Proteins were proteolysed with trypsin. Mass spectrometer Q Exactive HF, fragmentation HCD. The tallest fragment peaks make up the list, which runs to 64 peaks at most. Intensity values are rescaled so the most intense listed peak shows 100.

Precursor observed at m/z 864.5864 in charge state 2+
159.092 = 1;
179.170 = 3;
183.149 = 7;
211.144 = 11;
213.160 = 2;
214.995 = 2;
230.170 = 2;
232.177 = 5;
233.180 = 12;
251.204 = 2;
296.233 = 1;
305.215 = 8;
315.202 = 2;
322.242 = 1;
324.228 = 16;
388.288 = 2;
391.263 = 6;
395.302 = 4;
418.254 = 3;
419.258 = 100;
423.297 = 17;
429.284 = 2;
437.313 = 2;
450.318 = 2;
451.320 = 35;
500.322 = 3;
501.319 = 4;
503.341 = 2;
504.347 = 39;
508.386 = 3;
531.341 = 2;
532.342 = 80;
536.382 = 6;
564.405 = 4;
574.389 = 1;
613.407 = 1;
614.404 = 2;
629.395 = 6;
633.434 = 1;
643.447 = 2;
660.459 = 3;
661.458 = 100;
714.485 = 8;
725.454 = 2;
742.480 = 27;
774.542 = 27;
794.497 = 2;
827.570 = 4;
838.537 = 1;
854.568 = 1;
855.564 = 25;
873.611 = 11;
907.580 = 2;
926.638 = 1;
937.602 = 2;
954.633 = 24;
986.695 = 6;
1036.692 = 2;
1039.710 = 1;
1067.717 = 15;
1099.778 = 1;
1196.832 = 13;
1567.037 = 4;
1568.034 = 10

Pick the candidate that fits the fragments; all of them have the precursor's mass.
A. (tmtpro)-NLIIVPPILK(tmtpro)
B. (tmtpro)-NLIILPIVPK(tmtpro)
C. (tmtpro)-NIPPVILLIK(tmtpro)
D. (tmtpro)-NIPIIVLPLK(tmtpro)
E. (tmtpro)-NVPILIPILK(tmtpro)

D - (tmtpro)-NIPIIVLPLK(tmtpro). Matched ions (b and y): 7 for A, 5 for B, 7 for C, 16 for D and 5 for E.

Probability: 0.99
Fragment matches:
183.149	int. IP-CO
211.144	int. IP
213.160	int. IV
305.215	cleaved tag
324.228	int. IPI
391.263	a1+
419.258	b1+
423.297	int. PIIV
437.313	y5++
451.320	y1+
504.347	a2+
532.342	b2+
536.382	int. PIIVL
564.405	y2+
629.395	b3+
633.434	int. PIIVLP
643.447	y3-H2O+
661.458	y3+
714.485	a4+
725.454	b4-NH3+
742.480	b4+
774.542	y4+
827.570	a5+
838.537	b5-NH3+
855.564	b5+
873.611	y5+
926.638	a6+
937.602	b6-NH3+
954.633	b6+
986.695	y6+
1067.717	b7+
1099.778	y7+
1196.832	y8+